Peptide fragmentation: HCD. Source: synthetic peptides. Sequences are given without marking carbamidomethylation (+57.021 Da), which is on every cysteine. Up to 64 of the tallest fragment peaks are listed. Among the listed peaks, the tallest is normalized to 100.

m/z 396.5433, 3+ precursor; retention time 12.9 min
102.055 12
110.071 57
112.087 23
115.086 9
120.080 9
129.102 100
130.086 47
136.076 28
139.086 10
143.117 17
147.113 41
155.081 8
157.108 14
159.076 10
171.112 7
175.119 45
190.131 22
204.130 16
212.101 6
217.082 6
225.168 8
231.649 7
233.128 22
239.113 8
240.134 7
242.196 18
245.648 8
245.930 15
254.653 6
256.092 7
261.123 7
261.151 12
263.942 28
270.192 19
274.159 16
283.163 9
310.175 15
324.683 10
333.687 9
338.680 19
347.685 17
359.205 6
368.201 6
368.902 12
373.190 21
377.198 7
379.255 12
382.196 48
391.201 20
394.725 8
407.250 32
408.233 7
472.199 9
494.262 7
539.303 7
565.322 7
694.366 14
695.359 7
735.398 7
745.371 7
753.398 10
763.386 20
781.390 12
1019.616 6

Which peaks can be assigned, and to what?
  102.055 imm. E
  110.071 imm. H
  112.087 imm. R-NH3
  129.102 y1-H2O
  130.086 y1-NH3
  136.076 imm. Y
  147.113 y1
  159.076 internal TG
  204.130 b3(2+)
  217.082 internal ES
  233.128 internal PY-CO
  239.113 internal HT
  242.196 a2
  245.648 b4-H2O(2+)
  254.653 b4(2+)
  261.123 internal PY
  270.192 b2
  274.159 b5-H2O(2+)
  283.163 b5(2+)
  310.175 y2
  338.680 b6-H2O(2+)
  347.685 b6(2+)
  379.255 a3
  382.196 b7-H2O(2+)
  391.201 b7(2+)
  407.250 b3
  494.262 y4
  565.322 b5
  694.366 b6
  753.398 a7
  763.386 b7-H2O
  781.390 b7

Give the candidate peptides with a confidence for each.
RIHTGESPYK - 99%

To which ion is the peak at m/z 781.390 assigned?
At m/z 781.390 the ion is b7, which denotes the first 7 residues (RIHTGES), charge 1+.

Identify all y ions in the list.
y1, y2 and y4.